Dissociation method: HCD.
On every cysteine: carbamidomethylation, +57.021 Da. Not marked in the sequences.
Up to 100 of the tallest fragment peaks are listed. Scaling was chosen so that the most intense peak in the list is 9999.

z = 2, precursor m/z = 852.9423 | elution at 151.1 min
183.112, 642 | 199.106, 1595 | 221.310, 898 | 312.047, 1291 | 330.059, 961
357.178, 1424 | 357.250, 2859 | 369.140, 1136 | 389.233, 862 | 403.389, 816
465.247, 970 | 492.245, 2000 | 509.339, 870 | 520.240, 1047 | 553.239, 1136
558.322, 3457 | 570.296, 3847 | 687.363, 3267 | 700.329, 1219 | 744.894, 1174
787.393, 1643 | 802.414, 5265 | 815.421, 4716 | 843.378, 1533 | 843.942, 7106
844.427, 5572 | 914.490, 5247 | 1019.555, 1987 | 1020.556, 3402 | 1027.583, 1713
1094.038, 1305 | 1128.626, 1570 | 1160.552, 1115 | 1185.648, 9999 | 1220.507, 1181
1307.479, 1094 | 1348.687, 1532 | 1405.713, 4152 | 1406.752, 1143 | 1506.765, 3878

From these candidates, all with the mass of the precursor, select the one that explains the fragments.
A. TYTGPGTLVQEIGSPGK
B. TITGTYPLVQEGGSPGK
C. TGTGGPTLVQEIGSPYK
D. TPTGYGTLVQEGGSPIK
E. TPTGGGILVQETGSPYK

TPTGYGTLVQEGGSPIK (D). Matched b and y ions by option: 9 for A, 1 for B, 2 for C, 15 for D and 6 for E.

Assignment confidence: confident
Assignments:
- b2+, 199.106
- b4+, 357.178
- y3+, 357.250
- a5+, 492.245
- b5+, 520.240
- y6+, 558.322
- y7+, 687.363
- y15-H2O++, 744.894
- y16++, 802.414
- y8+, 815.421
- precursor-H2O++, 843.942
- precursor-NH3++, 844.427
- y9+, 914.490
- y10+, 1027.583
- y11+, 1128.626
- y12+, 1185.648
- y13+, 1348.687
- y14+, 1405.713
- y15+, 1506.765